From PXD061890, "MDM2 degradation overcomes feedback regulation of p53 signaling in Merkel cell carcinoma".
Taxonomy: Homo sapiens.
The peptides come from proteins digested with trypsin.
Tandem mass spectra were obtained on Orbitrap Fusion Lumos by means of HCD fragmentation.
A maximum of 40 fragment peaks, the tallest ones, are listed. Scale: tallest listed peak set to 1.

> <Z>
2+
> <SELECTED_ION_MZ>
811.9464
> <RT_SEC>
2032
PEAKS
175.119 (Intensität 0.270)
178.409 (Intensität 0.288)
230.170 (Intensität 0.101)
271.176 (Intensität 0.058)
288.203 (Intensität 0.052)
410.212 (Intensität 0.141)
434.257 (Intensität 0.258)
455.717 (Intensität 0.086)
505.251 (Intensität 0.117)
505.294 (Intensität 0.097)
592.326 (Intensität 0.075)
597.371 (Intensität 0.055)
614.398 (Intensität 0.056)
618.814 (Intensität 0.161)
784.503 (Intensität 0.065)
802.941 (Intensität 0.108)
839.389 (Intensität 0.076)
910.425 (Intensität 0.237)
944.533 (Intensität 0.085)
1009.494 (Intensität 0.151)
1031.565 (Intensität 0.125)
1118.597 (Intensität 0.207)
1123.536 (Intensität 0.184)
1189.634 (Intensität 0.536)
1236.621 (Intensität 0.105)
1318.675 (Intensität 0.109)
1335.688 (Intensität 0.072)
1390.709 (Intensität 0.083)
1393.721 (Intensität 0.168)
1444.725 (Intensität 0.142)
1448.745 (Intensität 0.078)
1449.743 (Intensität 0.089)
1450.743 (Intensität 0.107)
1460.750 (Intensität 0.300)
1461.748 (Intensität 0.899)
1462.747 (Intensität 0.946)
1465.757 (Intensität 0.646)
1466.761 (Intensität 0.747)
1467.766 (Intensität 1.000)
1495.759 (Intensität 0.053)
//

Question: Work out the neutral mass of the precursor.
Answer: Take the m/z, subtract 1.00728, multiply what remains by 2, and you get 1621.878 Da.

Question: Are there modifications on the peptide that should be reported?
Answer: Yes, a TMTpro tag on the N-terminus and carbamidomethylation on C5.

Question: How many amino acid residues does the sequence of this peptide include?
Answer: The peptide has 12 residues.

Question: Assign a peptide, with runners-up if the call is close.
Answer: (+304.21)-EASSC(+57.02)AVNLVLR
ID confidence: almost certain
Alternatives: none

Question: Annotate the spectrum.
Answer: y1 = 175.119 | y2 = 288.203 | y5 = 614.398 | y7 = 784.503 | y8 = 944.533 | y9 = 1031.565 | y10 = 1118.597 | y11 = 1189.634 | b1 = 434.257 | b2 = 505.294 | b3 = 592.326 | b5 = 839.389 | b6 = 910.425 | b7 = 1009.494 | b8 = 1123.536 | b9 = 1236.621 | b10 = 1335.688 | y2-NH3 = 271.176 | y5-NH3 = 597.371 | prec-H2O++ = 802.941